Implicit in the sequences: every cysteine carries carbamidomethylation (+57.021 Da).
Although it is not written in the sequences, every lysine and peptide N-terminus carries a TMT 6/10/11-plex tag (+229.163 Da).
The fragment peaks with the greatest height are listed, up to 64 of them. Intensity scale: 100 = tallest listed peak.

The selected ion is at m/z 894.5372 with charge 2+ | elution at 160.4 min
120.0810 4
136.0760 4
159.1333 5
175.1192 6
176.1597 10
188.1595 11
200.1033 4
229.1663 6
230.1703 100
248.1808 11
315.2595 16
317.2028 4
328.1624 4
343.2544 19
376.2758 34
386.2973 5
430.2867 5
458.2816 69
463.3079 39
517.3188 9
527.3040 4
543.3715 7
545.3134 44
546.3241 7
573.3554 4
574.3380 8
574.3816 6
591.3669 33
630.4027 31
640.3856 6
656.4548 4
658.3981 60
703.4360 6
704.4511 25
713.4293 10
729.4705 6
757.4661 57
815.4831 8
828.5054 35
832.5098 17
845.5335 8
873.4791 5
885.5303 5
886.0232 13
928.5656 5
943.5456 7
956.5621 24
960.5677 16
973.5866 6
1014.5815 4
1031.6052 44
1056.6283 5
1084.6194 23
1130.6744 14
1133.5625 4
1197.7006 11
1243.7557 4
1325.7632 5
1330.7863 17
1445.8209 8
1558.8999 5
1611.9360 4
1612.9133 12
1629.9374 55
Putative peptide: LDSLVAQQLQSK, firm, 99%
Chemical formula: C73[13C]8H140N18[15N]2O24 | Monoisotopic mass: 1787.0558 Da | Share of listed intensity explained: 80% | Bonds covered: 11 of 11 | Protein match: IgGFc-binding protein (FCGBP, Q9Y6R7) | Protein's organism: Homo sapiens | Neutral mass: 1787.060 Da | Stretches of unproven order: none
Annotated peaks: int(AQ) at 200.10, intact tag at 230.17, a1 at 315.26, int(AQQ) at 328.16, b1 at 343.25, y1 at 376.28, a2 at 430.29, b2 at 458.28, y2 at 463.31, a3 at 517.32, b3-H2O at 527.30, b3 at 545.31, y3-H2O at 573.36, y3-NH3 at 574.34, y3 at 591.37, a4 at 630.40, b4-H2O at 640.39, b4 at 658.40, y4 at 704.45, a5 at 729.47, b5 at 757.47, y5-NH3 at 815.48, b6 at 828.51, y5 at 832.51, precursor-H2O++ at 885.53, precursor-NH3++ at 886.02, a7 at 928.57, y6-NH3 at 943.55, b7 at 956.56, y6 at 960.57, y7-NH3 at 1014.58, y7 at 1031.61, a8 at 1056.63, b8 at 1084.62, y8 at 1130.67, b9 at 1197.70, y9 at 1243.76, b10 at 1325.76, y10 at 1330.79, y11 at 1445.82

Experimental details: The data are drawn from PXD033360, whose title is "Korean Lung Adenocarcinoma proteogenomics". Taxon: Homo sapiens. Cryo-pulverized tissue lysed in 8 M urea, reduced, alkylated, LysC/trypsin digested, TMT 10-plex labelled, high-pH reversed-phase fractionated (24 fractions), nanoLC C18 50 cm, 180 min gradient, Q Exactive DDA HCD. Sample details: material: lung tissue; clinical group: never-smoker lung adenocarcinoma without EGFR or ALK alteration; extract: tryptic peptides, high-pH reversed-phase fraction, global proteome; fraction: 18. Protease: trypsin. Instrument: Q Exactive, HCD.